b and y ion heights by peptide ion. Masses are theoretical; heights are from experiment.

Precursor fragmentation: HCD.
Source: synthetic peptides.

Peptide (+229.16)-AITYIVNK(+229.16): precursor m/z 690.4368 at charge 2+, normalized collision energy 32
pk 301.207 880 "b1"
pk 376.276 1000 "y1"
pk 414.291 570 "b2"
pk 490.319 480 "y2"
pk 515.339 450 "b3"
pk 540.337 210 "y7^2+"
pk 589.387 660 "y3"
pk 678.402 490 "b4"
pk 702.471 400 "y4"
pk 791.486 580 "b5"
pk 865.534 250 "y5"
pk 890.555 380 "b6"
pk 966.582 560 "y6"
pk 1004.598 220 "b7"
pk 1079.666 320 "y7"

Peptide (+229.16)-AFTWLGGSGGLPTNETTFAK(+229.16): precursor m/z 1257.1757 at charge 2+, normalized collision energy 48
pk 301.207 1000 "b1"
pk 376.276 270 "y1"
pk 447.313 180 "y2"
pk 448.276 780 "b2"
pk 549.323 680 "b3"
pk 594.381 110 "y3"
pk 695.429 40 "y4"
pk 735.403 210 "b4"
pk 796.477 30 "y5"
pk 848.487 80 "b5"
pk 905.508 40 "b6"
pk 962.530 20 "b7"
pk 1049.562 10 "b8"
pk 1106.583 10 "b9"
pk 1163.605 40 "b10"
pk 1237.663 10 "y9"

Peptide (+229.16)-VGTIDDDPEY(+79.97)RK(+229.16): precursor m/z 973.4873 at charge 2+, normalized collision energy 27
pk 329.239 150 "b1"
pk 376.276 110 "y1"
pk 386.260 30 "b2"
pk 487.308 50 "b3"
pk 532.377 20 "y2"
pk 600.392 80 "b4"
pk 715.419 290 "b5"
pk 775.406 110 "y3"
pk 785.853 10 "b11^2+"
pk 809.372 70 "y11^2+"
pk 830.446 430 "b6"
pk 945.473 1000 "b7"
pk 1001.502 900 "y5"
pk 1116.529 230 "y6"
pk 1171.568 50 "b9"
pk 1231.556 130 "y7"
pk 1346.583 30 "y8"
pk 1617.736 20 "y11"

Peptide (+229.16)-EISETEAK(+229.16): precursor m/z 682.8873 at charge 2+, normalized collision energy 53
pk 359.213 1000 "b1"
pk 376.276 170 "y1"
pk 447.313 130 "y2"
pk 472.297 210 "b2"
pk 559.329 130 "b3"
pk 576.355 20 "y3"
pk 677.403 30 "y4"
pk 688.371 110 "b4"
pk 789.419 30 "b5"

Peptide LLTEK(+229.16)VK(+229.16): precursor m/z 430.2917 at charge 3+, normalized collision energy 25
pk 227.175 110 "b2"
pk 328.223 10 "b3"
pk 376.276 100 "y1"
pk 407.765 10 "b5^2+"
pk 416.805 120 "y3^2+"
pk 475.344 80 "y2"
pk 481.326 140 "y4^2+"
pk 531.850 1000 "y5^2+"
pk 588.392 130 "y6^2+"

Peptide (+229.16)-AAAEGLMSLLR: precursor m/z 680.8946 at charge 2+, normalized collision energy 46
pk 175.119 1000 "y1"
pk 288.203 110 "y2"
pk 301.207 380 "b1"
pk 372.244 340 "b2"
pk 401.287 60 "y3"
pk 443.282 230 "b3"
pk 488.319 50 "y4"
pk 572.324 250 "b4"
pk 619.360 40 "y5"
pk 629.346 870 "b5"
pk 732.444 30 "y6"
pk 742.430 550 "b6"
pk 789.465 230 "y7"
pk 873.470 140 "b7"
pk 918.508 50 "y8"
pk 960.502 100 "b8"
pk 1060.582 70 "y10"

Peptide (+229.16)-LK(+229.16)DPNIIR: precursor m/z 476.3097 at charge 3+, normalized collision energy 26
pk 175.119 100 "y1"
pk 408.273 1000 "b3^2+"
pk 513.821 90 "b5^2+"
pk 542.837 10 "y7^2+"
pk 570.363 110 "b6^2+"
pk 612.383 470 "y5"
pk 626.905 90 "b7^2+"